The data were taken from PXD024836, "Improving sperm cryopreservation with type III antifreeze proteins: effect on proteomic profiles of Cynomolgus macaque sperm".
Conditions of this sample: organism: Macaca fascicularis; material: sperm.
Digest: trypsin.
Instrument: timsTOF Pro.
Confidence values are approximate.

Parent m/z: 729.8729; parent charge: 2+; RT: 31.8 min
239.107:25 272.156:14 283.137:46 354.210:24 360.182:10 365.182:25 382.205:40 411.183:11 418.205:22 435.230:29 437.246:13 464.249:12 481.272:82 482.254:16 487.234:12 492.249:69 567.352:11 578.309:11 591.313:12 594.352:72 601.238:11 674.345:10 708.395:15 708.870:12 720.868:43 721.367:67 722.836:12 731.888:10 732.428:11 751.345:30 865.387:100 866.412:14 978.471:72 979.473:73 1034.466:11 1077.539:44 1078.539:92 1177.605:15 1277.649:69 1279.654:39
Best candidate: QAT(-h2o)VVLNC(cam)VGPYR
Estimated probability: 60%
Peak identities:
435.230  y3+
492.249  y4+
591.313  y5+
751.345  y6+
865.387  y7+
978.471  y8+
1077.539  y9+
283.137  b3+
382.205  b4+
481.272  b5+
594.352  b6+
708.395  b7+
418.205  y3-NH3+
365.182  b4-NH3+
464.249  b5-NH3+
354.210  a4+
720.868  precursor-H2O++
721.367  precursor-H2O++ isotope
979.473  y8+ isotope